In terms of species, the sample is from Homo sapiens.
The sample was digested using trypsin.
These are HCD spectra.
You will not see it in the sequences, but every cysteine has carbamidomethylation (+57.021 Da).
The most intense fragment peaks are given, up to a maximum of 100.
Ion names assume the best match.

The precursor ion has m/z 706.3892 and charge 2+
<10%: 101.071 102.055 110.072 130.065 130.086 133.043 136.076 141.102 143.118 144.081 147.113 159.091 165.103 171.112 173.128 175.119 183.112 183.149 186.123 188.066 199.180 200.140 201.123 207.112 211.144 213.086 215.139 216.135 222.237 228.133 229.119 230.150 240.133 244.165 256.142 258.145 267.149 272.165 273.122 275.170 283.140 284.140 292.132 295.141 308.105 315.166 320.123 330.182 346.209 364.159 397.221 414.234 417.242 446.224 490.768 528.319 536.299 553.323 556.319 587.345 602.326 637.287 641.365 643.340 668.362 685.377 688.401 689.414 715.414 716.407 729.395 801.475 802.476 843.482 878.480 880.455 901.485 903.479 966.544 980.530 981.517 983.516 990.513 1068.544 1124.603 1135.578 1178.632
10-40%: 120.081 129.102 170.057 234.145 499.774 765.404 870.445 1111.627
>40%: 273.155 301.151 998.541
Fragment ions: 147.113 y_1 | 234.145 y_2 | 446.224 y_4 | 602.326 y_5 | 715.414 y_6 | 901.485 y_7 | 998.541 y_8 | 499.774 y_8++ | 1111.627 y_9 | 556.319 y_9++ | 641.365 y_11++ | 188.066 b_2 | 301.151 b_3 | 414.234 b_4 | 966.544 b_8 | 1178.632 b_10 | 129.102 y_1-H2O | 130.086 y_1-NH3 | 216.135 y_2-H2O | 980.530 y_8-H2O | 981.517 y_8-NH3 | 490.768 y_8-H2O++ | 170.057 b_2-H2O | 283.140 b_3-H2O | 273.155 a_3 | 143.118 internal GL-CO | 171.112 internal GL | 183.149 internal LP-CO | 211.144 internal LP | 213.086 internal PD | 256.142 internal PW-CO | 284.140 internal PW | 397.221 internal LPW | 553.323 internal PWLR | 765.404 internal PWLRPD | 159.091 immonium W
Plausible peptides:
1. [Carbamyl]-SGLLPWLRPDSK (confidence 0.99)
Mass error: +1.3 ppm
Explained intensity: 67%
Backbone bonds with an ion: 10 of 11
Protein: S-adenosylmethionine synthase isoform type-1 (MAT1A, Q00266)
Order not shown by the fragments: P9-D10